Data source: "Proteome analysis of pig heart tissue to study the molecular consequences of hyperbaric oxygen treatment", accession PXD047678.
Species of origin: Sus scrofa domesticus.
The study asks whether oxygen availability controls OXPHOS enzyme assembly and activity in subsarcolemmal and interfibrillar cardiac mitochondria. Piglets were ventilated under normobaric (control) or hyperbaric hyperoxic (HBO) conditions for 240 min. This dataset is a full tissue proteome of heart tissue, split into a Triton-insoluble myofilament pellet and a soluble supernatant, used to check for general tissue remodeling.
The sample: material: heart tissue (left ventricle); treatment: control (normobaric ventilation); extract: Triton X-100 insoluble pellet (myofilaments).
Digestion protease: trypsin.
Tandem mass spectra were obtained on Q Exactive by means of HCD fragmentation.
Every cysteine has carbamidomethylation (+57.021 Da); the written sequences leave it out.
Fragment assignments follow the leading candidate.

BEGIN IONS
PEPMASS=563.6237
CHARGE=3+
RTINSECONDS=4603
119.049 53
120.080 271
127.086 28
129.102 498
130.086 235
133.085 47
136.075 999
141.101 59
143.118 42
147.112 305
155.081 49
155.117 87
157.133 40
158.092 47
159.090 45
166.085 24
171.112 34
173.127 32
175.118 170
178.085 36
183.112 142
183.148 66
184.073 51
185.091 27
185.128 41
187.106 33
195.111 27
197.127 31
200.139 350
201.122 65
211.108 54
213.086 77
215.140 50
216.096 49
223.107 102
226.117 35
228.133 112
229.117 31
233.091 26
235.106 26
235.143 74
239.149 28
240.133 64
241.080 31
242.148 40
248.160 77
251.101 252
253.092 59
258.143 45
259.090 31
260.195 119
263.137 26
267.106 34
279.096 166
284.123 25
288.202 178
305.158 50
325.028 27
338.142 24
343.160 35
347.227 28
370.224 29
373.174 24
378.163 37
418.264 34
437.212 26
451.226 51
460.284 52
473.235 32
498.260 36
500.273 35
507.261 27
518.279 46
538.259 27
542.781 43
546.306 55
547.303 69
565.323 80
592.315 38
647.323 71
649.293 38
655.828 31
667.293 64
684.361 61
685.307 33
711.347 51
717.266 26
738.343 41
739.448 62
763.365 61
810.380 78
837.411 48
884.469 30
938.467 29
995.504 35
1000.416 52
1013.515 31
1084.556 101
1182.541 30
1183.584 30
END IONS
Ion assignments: y(1) +K 147.11, y(2) +T 248.16, y(3) +V 347.23, y(4) +A 418.26, y(5) +E 547.30, y(6) +H 684.36, y(8) +SI 884.47, y(9) +T[Formyl] 1013.52, y(9)²⁺ 507.26, y(10) +A 1084.56, y(10)²⁺ 542.78, y(11)²⁺ +V 592.32, b(2) +NL 228.13, b(3) +D 343.16, y(1)-H2O 129.10, y(1)-NH3 130.09, y(4)-NH3²⁺ 201.12, y(9)-H2O 995.50, y(9)-H2O²⁺ 498.26, b(2)-NH3 211.11, b(14)-NH3²⁺ 763.37, a(2) 200.14, internal-HEA 338.14, internal-DYV 378.16, internal-HEAV 437.21, internal-IHEA 451.23, Imm-Y 136.08
Best hit: NLDYVAT[Formyl]SIHEAVTK, more likely than not, 65%; alternatively NLDYVATS[Formyl]IHEAVTK, less likely, 20%
The doubt is over which residue is modified.